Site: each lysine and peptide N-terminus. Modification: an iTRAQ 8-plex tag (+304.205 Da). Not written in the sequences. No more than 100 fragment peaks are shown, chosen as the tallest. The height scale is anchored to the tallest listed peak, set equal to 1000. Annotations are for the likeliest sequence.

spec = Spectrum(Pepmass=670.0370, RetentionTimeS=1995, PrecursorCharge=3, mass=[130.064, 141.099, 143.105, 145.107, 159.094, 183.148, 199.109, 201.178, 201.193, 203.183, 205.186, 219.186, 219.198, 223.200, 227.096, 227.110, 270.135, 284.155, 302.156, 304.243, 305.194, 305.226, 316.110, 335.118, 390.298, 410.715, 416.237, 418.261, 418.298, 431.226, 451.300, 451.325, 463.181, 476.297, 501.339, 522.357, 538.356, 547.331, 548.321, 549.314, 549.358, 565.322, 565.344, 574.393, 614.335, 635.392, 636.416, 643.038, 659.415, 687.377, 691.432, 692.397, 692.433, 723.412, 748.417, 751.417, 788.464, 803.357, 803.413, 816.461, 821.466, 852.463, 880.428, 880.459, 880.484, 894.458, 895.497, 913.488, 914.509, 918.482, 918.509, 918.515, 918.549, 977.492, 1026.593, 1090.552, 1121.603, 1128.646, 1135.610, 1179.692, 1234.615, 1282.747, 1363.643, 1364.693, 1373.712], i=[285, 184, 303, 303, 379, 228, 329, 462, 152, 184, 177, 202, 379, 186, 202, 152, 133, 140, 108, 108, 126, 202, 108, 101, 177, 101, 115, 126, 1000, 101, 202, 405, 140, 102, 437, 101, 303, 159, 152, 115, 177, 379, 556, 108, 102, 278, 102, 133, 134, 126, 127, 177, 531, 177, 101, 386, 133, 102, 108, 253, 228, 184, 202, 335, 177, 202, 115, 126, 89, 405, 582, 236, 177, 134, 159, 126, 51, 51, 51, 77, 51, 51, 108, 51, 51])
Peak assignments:
| m/z | ion |
|---|---|
| 451.325 | y(1) +K |
| 538.356 | y(2) +S |
| 635.392 | y(3) +P |
| 692.433 | y(4) +G |
| 821.466 | y(5) +E |
| 918.515 | y(6) +P |
| 1128.646 | y(8) +PI |
| 418.298 | b(1) +I |
| 565.322 | b(2) +M(ox) |
| 751.417 | b(3) +W |
| 880.459 | b(4) +E |
| 977.492 | b(5) +P |
| 1090.552 | b(6) +I |
| 1373.712 | b(9) +PEG |
| 501.339 | b(2)-CH4SO |
| 547.331 | b(2)-H2O |
| 816.461 | b(4)-CH4SO |
| 1026.593 | b(6)-CH4SO |
| 390.298 | a(1) |
| 723.412 | a(3) |
| 852.463 | a(4) |
| 159.094 | imm. W |
Ranked matches:
1. IM(ox)WEPIPEGPSK, 0.98
Chemical formula: C78[13C]14H146N20[15N]2O25S
Monoisotopic mass: 2007.0961 Da
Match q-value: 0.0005
From protein: Aldehyde:ferredoxin oxidoreductase (TEU_10675, A0A097QWD5)
Location: 573-584
Neutral mass: 2007.089 Da
Order taken from the database: none

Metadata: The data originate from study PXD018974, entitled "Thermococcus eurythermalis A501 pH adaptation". Biological source: Thermococcus eurythermalis. Sample details: strain: A501; material: cells; medium: Thermococcales rich medium; time: mid-exponential phase; mixed conditions: pH 4, pH 7 (control), pH 9; genome: CP008887-CP008888. Digest: trypsin. The mass spectrometer used for acquisition was TripleTOF 5600.